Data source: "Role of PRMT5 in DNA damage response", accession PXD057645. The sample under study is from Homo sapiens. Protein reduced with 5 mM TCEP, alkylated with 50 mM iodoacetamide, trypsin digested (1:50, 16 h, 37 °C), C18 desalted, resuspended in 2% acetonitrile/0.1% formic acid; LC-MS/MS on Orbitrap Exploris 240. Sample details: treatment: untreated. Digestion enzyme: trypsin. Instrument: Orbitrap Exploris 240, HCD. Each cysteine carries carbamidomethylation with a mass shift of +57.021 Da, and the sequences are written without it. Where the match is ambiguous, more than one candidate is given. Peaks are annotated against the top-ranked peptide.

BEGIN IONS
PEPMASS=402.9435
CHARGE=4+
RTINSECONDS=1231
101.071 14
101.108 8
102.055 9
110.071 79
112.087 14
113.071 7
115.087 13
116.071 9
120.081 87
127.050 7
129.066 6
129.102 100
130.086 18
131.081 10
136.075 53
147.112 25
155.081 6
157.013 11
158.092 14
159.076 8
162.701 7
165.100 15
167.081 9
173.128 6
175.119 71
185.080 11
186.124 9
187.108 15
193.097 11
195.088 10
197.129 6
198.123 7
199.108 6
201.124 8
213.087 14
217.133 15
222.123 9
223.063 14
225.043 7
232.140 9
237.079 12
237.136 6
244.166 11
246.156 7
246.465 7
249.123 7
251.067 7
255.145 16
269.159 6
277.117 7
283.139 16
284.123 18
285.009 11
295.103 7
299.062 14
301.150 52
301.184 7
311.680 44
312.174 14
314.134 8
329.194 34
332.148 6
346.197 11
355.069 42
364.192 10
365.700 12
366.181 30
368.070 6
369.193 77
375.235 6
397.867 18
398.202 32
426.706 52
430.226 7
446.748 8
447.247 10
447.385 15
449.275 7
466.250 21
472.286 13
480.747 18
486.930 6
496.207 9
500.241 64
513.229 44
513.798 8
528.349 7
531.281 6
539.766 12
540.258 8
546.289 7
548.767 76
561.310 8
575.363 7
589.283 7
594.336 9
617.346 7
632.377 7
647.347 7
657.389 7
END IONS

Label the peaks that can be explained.
  101.11 a1
  110.07 imm(H)
  112.09 imm(R-NH3)
  120.08 imm(F)
  155.08 int PG
  158.09 y1-NH3
  165.10 y3++
  175.12 y1
  186.12 b2
  213.09 int DP
  232.14 y2
  246.47 y6+++
  283.14 b3-H2O
  284.12 b3-NH3
  301.15 b3
  311.68 y5++
  329.19 y3
  366.18 y9+++
  369.19 y6++
  398.20 b4
  426.71 y7++
  466.25 y4
  496.21 b5-NH3
  500.24 y8++
  513.23 b5
  539.77 y9-H2O++
  540.26 y9-NH3++
  548.77 y9++

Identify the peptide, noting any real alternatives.
1. KGDPDPFDDRHPGR (confidence 99%)